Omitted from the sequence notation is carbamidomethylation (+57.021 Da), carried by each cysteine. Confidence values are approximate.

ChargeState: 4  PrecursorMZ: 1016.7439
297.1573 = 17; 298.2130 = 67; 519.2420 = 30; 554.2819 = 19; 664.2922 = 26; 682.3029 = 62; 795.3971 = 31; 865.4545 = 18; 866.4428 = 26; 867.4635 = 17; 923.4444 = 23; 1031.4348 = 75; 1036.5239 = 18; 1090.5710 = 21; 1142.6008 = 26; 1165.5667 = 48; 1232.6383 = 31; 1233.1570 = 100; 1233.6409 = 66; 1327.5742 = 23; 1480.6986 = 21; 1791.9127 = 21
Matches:
* IAVDAM(ox)GGDNAPQAIVEGVNQALADFSDIEIQLYGDEAK | weak, 60%
Matched peaks: 519.2420 is y5, 682.3029 is y6, 795.3971 is y7, 923.4444 is y8, 1036.5239 is y9, 1165.5667 is y10, 1480.6986 is y13, 1031.4348 is b11, 1327.5742 is b14, 664.2922 is y6-H2O

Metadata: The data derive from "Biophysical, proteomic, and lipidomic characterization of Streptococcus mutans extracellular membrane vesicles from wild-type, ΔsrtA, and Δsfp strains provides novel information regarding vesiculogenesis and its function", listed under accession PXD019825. Sample organism: Streptococcus mutans serotype C. Proteolysis: trypsin. The spectra were recorded on Q Exactive HF.